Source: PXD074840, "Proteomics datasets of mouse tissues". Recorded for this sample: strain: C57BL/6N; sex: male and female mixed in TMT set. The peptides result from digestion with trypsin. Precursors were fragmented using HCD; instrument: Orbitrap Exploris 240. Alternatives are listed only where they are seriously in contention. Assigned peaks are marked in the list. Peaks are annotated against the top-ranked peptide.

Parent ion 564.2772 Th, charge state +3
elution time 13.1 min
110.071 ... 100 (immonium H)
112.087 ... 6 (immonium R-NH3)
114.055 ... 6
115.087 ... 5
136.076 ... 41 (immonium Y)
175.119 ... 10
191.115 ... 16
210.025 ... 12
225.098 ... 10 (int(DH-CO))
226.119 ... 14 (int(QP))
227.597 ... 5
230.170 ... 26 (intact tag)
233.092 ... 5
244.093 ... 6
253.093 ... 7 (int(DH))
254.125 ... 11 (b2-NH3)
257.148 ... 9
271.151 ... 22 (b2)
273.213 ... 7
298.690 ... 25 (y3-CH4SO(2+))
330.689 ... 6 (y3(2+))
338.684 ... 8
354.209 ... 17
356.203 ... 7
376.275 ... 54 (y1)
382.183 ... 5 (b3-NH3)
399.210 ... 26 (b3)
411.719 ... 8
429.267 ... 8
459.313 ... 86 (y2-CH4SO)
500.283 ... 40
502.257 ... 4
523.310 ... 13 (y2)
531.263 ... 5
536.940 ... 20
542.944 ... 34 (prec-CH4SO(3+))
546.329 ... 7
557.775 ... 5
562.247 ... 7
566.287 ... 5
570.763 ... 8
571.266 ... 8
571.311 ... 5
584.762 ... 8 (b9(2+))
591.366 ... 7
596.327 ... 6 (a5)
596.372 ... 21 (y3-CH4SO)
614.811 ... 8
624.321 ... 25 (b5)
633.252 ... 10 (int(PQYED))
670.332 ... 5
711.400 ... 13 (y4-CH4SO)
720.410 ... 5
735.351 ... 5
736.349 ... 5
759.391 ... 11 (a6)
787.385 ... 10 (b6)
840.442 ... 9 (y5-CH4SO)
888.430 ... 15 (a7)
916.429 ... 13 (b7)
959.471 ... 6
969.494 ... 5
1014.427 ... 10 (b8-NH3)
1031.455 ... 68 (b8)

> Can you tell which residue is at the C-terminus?
Lysine, symbol K.

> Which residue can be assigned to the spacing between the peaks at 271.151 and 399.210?
Spacing 128.059 -> glutamine (Q), residue mass 128.059.

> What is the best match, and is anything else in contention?
NRQPQYEDHM(ox)K(tmt) (99%)